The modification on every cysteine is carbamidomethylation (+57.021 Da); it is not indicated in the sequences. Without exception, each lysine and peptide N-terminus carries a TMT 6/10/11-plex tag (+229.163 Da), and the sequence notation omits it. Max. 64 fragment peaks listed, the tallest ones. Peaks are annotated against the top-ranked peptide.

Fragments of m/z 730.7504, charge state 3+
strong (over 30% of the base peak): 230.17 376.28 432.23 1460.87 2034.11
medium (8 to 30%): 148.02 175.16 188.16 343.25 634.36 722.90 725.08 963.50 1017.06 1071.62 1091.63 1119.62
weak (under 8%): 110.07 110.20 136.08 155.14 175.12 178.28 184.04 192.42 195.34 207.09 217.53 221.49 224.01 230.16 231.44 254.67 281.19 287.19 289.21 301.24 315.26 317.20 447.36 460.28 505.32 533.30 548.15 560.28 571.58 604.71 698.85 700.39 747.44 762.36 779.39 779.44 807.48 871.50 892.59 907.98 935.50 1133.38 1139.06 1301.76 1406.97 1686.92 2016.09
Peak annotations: 376.28 -> y(1), 505.32 -> y(2), 634.36 -> y(3), 747.44 -> y(4), 1071.62 -> y(7), 317.20 -> b(1), 432.23 -> b(2), 560.28 -> b(3), 762.36 -> b(4), 1119.62 -> b(5), 907.98 -> b(11)^2, 871.50 -> y(10)-NH3^2, 289.21 -> a(1), 1091.63 -> a(5), 725.08 -> p-NH3^3, 230.17 -> cleaved tag
Candidates:
  SDQW(+15.99)KPLNLEEK: 0.90
Theoretical neutral mass: 2189.2301 Da; Precursor mass error: -0.3 ppm; Intensity explained: 47%; Bond coverage: 9 of 11; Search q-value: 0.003; Protein match: Eukaryotic translation initiation factor 4 gamma 1 (Eif4g1, Q6NZJ6); Position in protein: 602-613; Protein's organism: Mus musculus; Order not fixed by the main ion series: P6-N8

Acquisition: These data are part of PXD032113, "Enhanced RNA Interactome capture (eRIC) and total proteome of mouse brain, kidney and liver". Organism(s): Mus musculus. Digestion of the proteins employed trypsin. Data were collected on Orbitrap Fusion Lumos.